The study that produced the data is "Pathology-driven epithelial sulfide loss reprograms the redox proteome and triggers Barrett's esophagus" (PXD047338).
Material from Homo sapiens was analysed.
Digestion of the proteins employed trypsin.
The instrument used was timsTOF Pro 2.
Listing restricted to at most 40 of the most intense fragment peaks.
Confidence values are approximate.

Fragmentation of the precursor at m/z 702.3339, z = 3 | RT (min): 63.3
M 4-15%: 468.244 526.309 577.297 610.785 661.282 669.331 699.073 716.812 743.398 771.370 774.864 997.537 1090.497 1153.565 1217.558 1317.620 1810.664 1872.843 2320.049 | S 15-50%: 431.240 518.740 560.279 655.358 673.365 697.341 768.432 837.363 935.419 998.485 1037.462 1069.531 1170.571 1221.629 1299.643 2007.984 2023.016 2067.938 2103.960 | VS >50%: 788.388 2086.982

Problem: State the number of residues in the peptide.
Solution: 17 residues.

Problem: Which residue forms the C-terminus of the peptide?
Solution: Residue: arginine (R).

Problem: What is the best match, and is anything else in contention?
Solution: RLQQELDDATM[Oxidation]DLEQQR (prob. 99%)

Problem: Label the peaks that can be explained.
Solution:
| m/z | ion |
|---|---|
| 788.388 | y6 |
| 560.279 | y4 |
| 935.419 | y7 |
| 655.358 | b5 |
| 998.485 | b8 |
| 1069.531 | b9 |
| 768.432 | b6 |
| 673.365 | y5 |
| 431.240 | y3 |
| 518.740 | y8^2 |
| 1170.571 | b10 |
| 1153.565 | b10-NH3 |
| 1317.620 | b11 |
| 526.309 | b4 |
| 1090.497 | y9-NH3 |
| 716.812 | b12^2 |
| 771.370 | y6-NH3 |

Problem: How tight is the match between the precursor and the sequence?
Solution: The calculated m/z is 702.3358, so the error is -2.7 ppm.

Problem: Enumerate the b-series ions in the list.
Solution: b4, b5, b6, b8, b9, b10, b11 and b12.